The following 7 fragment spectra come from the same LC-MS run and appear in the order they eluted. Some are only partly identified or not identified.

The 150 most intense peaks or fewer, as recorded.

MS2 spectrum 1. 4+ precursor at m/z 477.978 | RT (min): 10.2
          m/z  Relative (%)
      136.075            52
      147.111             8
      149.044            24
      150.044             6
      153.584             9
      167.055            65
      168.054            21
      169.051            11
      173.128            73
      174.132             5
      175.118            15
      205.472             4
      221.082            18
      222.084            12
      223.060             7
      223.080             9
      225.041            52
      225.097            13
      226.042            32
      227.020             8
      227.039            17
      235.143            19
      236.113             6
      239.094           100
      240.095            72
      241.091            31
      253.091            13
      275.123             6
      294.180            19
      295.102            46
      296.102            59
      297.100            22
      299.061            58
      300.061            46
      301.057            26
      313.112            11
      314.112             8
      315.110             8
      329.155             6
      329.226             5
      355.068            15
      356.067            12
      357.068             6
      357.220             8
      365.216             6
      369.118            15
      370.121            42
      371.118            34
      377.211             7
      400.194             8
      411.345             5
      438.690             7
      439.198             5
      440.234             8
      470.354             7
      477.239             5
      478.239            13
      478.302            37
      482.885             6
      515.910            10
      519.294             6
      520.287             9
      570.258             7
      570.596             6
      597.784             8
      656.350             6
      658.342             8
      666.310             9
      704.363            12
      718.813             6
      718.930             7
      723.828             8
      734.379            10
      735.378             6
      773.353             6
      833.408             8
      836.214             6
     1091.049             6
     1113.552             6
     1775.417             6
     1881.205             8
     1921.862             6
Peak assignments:
immonium Y: 136.075
a2: 173.128
a2 iso1: 174.132
y1: 175.118
y12^3: 482.885
y13^3: 515.910
y4: 519.294
y14^3: 570.258
y14^3 iso1: 570.596
y10^2: 597.784
y11^2: 666.310
y6: 704.363
y12^2: 723.828
y13^2: 773.353
y7: 833.408
Rank 1: SIYVDHHSHEGQESKR 0.99
Backbone bonds with an ion: 9 of 15; Organism: Nitrospira moscoviensis

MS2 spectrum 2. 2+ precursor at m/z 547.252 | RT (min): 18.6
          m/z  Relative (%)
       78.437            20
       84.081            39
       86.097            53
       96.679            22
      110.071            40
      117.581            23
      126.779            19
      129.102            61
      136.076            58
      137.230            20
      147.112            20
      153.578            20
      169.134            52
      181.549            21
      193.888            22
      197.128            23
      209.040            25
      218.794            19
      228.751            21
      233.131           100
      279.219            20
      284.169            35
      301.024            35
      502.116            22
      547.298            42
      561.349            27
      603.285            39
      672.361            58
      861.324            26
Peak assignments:
immonium K-NH3: 84.081
immonium L/I: 86.097
immonium H: 110.071
y1-H2O: 129.102
y1: 147.112
b2-CH4SO: 197.128
a2: 233.131
y2: 284.169
y5: 603.285
Rank 1: M(+15.99)LTEGFDHK 0.90
Backbone bonds with an ion: 3 of 8; Organism: Nitrospira moscoviensis

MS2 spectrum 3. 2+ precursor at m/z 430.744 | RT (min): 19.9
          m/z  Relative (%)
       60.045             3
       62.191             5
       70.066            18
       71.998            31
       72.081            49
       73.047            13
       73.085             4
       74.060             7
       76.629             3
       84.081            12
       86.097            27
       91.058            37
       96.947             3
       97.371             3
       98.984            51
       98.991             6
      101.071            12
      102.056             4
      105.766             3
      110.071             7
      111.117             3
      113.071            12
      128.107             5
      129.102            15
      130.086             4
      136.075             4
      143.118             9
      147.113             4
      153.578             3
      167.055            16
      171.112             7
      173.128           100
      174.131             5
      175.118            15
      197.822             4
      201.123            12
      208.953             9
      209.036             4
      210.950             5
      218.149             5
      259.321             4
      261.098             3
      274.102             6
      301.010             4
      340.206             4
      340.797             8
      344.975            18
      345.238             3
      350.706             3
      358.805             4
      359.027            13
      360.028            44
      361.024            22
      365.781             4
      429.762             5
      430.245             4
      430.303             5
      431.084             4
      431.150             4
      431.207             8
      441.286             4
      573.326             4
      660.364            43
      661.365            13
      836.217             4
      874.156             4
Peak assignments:
immonium S: 60.045
immonium V: 72.081
immonium V iso1: 73.085
immonium T: 74.060
immonium L/I: 86.097
a2: 173.128
a2 iso1: 174.131
y1: 175.118
b2: 201.123
y4-NH3: 441.286
y5: 573.326
y6: 660.364
y6 iso1: 661.365
Rank 1: VTSDGLLR 0.35; TVSGEVLR 0.25
More than one sequence is compatible with the scan.

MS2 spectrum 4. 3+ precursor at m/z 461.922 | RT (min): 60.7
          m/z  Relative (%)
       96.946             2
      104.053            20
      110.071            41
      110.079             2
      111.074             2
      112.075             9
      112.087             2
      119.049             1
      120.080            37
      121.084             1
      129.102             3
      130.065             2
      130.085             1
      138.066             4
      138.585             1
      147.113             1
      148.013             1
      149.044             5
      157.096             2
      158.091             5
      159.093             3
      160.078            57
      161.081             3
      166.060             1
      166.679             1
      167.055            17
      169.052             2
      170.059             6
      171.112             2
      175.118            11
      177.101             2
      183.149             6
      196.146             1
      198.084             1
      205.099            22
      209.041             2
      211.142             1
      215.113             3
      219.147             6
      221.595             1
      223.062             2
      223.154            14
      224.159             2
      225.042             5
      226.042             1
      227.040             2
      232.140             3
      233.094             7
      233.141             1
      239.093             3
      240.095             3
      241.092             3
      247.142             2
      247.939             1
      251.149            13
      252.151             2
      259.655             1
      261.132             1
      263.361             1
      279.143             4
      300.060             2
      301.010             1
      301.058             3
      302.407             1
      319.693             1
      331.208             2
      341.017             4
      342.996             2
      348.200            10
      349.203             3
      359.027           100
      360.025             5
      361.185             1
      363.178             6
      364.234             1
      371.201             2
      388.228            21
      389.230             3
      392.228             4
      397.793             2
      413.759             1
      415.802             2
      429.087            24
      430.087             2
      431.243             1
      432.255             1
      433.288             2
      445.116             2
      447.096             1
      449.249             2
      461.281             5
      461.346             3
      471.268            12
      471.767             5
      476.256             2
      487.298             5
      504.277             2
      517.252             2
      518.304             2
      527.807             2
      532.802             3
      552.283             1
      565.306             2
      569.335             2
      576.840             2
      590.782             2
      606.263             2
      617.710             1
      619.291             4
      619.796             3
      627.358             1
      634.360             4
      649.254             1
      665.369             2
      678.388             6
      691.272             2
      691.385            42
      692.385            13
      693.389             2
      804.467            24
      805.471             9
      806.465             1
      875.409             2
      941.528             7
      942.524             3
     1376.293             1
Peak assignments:
immonium M: 104.053
immonium H: 110.071
immonium H iso1: 111.074
immonium R-NH3: 112.087
immonium F: 120.080
immonium F iso1: 121.084
y1-NH3: 158.091
y1: 175.118
a2: 205.099
y2-NH3: 215.113
y2: 232.140
b2: 233.094
y2 iso1: 233.141
y3: 331.208
int. PLH: 348.200
int. PLH iso1: 349.203
int. GFVG: 361.185
int. LHI: 364.234
y4-NH3: 371.201
y4: 388.228
y4 iso1: 389.230
int. TPLH: 449.249
y9^2: 471.268
y9^2 iso1: 471.767
y5: 487.298
int. PLHIG: 518.304
y10^2: 527.807
y6: 634.360
int. PLHIGF: 665.369
y7: 691.385
y7 iso1: 692.385
y7 iso2: 693.389
y8: 804.467
y8 iso1: 805.471
y9: 941.528
y9 iso1: 942.524
Rank 1: MTPLHIGFVGVGR 0.99
Backbone bonds with an ion: 11 of 12; Organism: Nitrospira moscoviensis

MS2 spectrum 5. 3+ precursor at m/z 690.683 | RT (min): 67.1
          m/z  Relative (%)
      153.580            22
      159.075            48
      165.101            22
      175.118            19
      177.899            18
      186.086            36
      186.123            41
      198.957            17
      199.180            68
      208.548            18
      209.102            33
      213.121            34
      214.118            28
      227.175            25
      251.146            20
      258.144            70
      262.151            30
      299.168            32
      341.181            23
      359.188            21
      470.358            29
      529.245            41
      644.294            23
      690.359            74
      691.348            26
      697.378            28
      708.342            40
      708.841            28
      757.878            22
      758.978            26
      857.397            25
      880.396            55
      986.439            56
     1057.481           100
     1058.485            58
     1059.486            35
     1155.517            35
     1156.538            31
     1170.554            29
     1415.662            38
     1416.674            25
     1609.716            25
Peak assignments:
b2: 159.075
y1: 175.118
int. AN: 186.086
int. NV-CO: 186.123
int. HA: 209.102
int. NV: 214.118
b3: 258.144
y2: 262.151
int. LAN: 299.168
int. SSAI: 359.188
y9^2: 529.245
y6: 697.378
y13^2: 708.342
y13^2 iso1: 708.841
y14^2: 757.878
y7: 857.397
y8: 986.439
y9: 1057.481
y9 iso1: 1058.485
y9 iso2: 1059.486
y10: 1170.554
y13: 1415.662
y13 iso1: 1416.674
Rank 1: TGVLANVSSAIAEC(+57.02)HANISR 0.99
Backbone bonds with an ion: 11 of 19; Organism: Nitrospira moscoviensis

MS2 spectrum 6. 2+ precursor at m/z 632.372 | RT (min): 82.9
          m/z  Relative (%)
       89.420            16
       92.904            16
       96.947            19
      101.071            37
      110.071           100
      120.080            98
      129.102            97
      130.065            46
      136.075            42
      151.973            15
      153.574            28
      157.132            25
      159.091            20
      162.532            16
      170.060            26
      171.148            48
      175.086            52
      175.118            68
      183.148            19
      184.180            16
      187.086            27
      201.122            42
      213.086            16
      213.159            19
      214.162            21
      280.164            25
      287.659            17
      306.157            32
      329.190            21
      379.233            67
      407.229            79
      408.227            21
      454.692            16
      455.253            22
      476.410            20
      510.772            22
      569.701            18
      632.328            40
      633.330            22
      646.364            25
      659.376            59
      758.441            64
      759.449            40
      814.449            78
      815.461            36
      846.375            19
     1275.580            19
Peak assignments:
immonium Q: 101.071
y1: 175.118
a3: 280.164
a4: 379.233
b4: 407.229
y6: 659.376
y7: 758.441
y7 iso1: 759.449
Rank 1: (-17.03)-QPVVVVGTVLNR 0.90
Backbone bonds with an ion: 4 of 11; Organism: Nitrospira moscoviensis

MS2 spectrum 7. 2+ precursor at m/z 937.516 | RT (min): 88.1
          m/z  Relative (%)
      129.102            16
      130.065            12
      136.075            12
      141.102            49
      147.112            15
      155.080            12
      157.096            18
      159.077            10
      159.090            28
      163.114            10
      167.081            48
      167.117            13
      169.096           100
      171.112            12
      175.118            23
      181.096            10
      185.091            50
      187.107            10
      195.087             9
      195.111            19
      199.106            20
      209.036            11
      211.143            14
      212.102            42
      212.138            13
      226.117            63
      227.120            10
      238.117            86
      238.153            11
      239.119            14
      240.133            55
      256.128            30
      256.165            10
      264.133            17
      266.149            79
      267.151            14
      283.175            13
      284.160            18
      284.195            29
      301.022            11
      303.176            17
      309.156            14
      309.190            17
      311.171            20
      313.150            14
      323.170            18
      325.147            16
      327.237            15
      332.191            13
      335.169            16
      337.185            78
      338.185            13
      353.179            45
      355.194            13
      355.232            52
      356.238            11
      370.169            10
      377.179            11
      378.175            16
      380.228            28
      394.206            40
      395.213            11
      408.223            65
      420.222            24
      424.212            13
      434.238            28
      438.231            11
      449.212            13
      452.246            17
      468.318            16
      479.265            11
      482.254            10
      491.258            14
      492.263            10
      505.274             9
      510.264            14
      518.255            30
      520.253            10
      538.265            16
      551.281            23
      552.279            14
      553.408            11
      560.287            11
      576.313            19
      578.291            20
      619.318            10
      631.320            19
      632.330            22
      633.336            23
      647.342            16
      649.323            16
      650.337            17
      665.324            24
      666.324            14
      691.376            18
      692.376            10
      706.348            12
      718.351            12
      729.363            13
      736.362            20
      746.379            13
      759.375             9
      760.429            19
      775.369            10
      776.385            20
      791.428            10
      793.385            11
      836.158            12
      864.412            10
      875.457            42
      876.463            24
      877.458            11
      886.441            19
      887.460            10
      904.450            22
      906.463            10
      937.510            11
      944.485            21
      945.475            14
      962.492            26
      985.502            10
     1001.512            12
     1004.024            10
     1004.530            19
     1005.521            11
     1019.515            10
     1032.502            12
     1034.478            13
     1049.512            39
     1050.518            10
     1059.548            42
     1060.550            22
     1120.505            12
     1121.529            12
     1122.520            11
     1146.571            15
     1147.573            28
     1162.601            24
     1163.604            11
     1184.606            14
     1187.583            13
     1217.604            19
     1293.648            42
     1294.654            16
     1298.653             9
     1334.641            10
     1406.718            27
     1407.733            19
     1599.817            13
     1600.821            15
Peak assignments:
b2: 171.112
y1: 175.118
b3: 284.195
y2: 303.176
a4: 327.237
b4: 355.232
b4 iso1: 356.238
b5: 468.318
y5: 632.330
y6: 760.429
y7: 875.457
y7 iso1: 876.463
y7 iso2: 877.458
y8-H2O: 944.485
y8-NH3: 945.475
y8: 962.492
y9-NH3: 1032.502
y9: 1049.512
y9 iso1: 1050.518
y10: 1162.601
y10 iso1: 1163.604
y11: 1293.648
y11 iso1: 1294.654
y12: 1406.718
y12 iso1: 1407.733
Rank 1: GILALLMISSDKTVEQR 0.99
Backbone bonds with an ion: 13 of 16; Organism: Nitrospira moscoviensis

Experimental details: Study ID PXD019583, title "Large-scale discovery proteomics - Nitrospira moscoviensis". The biological source of the sample is Nitrospira moscoviensis. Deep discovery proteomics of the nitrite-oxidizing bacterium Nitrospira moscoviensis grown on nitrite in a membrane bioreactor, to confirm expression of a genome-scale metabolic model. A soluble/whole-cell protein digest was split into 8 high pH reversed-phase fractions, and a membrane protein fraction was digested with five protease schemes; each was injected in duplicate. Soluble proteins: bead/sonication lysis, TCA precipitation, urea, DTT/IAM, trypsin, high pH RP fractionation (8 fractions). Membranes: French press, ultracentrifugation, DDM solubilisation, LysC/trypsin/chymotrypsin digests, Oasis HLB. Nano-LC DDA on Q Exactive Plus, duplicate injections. Sample details: run type: fraction series; strain: M-1; genome: NZ_CP011801.1; material: cells; medium: NOB mineral salts medium with nitrite; setting: membrane bioreactor, steady state; extract: soluble protein fraction, high pH reversed-phase fractionated; fraction: high pH fraction 8. Digestion enzyme: trypsin.